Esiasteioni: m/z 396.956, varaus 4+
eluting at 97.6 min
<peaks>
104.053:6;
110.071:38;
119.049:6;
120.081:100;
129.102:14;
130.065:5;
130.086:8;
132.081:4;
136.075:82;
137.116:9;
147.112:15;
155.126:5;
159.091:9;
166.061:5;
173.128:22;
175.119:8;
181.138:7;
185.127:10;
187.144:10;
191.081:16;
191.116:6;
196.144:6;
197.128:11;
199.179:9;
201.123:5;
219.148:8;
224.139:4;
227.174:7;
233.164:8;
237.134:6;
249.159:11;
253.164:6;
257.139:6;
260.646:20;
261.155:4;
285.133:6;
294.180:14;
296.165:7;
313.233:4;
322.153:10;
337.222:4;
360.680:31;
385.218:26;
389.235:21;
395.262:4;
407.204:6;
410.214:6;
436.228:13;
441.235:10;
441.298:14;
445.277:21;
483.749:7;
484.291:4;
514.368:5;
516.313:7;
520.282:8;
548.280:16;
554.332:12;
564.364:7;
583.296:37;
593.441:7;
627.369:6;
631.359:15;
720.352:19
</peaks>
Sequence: LRDYAFVHFFNR 0.99
Calculated mass: 1583.7997 Da
Protein match: Probable RNA-binding protein 46 (RBM46, Q8TBY0)
Location: 270-281
Observed mass: 1583.795 Da
Fragment ions: 120.081 -> Imm-F, 136.075 -> Imm-Y, 110.071 -> Imm-H, 583.296 -> y4, 360.680 -> y5 2+, 385.218 -> b3, 720.352 -> y5, 548.280 -> b4, 436.228 -> y3, 175.119 -> y1, 520.282 -> a4, 483.749 -> y7 2+, 410.214 -> y6 2+, 237.134 -> int(VH), 257.139 -> int(HF-CO), 253.164 -> b2-NH3, 285.133 -> int(HF)

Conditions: The sample was sourced from Homo sapiens. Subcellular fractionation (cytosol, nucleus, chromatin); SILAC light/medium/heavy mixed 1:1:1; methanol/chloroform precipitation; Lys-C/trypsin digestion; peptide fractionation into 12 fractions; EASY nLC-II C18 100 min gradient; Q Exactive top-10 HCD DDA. Proteins were proteolysed with trypsin. Fragmentation was carried out by HCD.